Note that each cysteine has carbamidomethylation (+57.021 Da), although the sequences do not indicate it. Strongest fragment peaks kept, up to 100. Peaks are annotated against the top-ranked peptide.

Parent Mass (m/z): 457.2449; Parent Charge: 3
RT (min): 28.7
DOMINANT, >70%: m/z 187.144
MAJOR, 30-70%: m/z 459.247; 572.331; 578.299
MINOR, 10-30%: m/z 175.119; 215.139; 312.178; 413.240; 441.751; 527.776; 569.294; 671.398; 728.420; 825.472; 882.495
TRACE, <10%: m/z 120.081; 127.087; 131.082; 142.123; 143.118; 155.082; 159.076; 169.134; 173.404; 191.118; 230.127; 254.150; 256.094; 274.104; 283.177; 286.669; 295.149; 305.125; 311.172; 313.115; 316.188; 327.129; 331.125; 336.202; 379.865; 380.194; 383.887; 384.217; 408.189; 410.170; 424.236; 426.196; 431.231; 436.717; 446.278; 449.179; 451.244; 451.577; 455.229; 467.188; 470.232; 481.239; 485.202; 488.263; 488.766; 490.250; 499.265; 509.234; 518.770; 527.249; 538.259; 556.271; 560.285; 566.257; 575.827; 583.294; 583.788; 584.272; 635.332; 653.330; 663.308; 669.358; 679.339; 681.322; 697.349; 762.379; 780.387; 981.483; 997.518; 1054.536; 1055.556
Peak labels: y1 175.119, y2 312.178, y3 459.247, y3^2 230.127, y4 572.331, y4^2 286.669, y5 671.398, y5^2 336.202, y6 728.420, y7 825.472, y7^2 413.240, y8 882.495, y8^2 441.751, y9 997.518, y9^2 499.265, y10 1054.536, y10^2 527.776, y11^2 578.299, b2 215.139, b3 316.188, y2-NH3 295.149, y10-H2O^2 518.770, y11-H2O^2 569.294, b6-H2O 527.249, b8-H2O 681.322, b9-H2O 780.387, a2 187.144, precursor-H2O^3 451.244, int(GP-CO) 127.087, int(TG-CO) 131.082, int(GP) 155.082, int(TG) 159.076, int(PGV) 254.150, int(TGD-H2O) 256.094, int(TGD) 274.104, int(GPGV) 311.172, int(GDGP) 327.129, int(TGDG) 331.125, Imm-F 120.081, precursor-H2O^3 M+1 451.577
Ranking:
1. TLTGDGPGVLFHR - almost certain, 99%
Modified residues: none
Monoisotopic mass: 1368.7150 Da
Error: -1.6 ppm
Precursor neutral mass: 1368.713 Da
Specificity: one end was not made by the enzyme
Order taken from the database: T1-L2

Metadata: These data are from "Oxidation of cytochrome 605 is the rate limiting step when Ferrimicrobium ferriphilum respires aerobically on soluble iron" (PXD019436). Sample from Ferrimicrobium acidiphilum DSM 19497. Conditions of this sample: strain: DSM 19497; material: cells. enzyme=trypsin. Mass spectrometer: Orbitrap Fusion. Fragmentation method: HCD.